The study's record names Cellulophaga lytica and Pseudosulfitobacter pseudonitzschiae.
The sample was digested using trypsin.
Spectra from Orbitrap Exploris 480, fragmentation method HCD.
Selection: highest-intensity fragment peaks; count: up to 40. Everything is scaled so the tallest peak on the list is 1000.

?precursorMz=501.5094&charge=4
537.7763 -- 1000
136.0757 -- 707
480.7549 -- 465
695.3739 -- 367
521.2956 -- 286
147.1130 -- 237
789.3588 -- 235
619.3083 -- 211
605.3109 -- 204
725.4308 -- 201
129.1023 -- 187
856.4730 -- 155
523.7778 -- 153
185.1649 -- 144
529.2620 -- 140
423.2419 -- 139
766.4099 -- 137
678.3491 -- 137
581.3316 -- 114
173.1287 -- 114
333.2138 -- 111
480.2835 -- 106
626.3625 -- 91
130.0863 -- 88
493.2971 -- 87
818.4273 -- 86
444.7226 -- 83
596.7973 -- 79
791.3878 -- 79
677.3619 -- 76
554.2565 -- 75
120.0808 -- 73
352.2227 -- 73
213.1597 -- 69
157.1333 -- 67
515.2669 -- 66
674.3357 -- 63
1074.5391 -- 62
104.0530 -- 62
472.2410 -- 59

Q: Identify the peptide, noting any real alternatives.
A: {"IRNHPLNDNYANTFSVK": "99%"}

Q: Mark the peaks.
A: 537.7763 b9²⁺, 136.0757 immonium Y, 480.7549 b8²⁺, 695.3739 y6, 521.2956 b4, 147.1130 y1, 619.3083 b10²⁺, 129.1023 y1-H2O, 529.2620 b9-NH3²⁺, 423.2419 b7²⁺, 766.4099 y7, 678.3491 y6-NH3, 581.3316 y5, 333.2138 y3, 480.2835 y4, 130.0863 y1-NH3, 493.2971 a4, 677.3619 y6-H2O, 554.2565 int PLNDN, 120.0808 immonium F, 1074.5391 b9, 472.2410 b8-NH3²⁺

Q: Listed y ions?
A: y1, y3, y4, y5, y6 and y7.

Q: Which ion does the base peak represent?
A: m/z 537.7763 is assigned as b9²⁺, that is, the first 9 residues (IRNHPLNDN), charge 2+.

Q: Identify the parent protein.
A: 3-keto-alpha-glucoside-1,2-lyase/3-keto-2-hydroxy-glucal hydratase domain-containing protein (Celly_1915, F0RD37, Cellulophaga lytica), residues 44 to 60.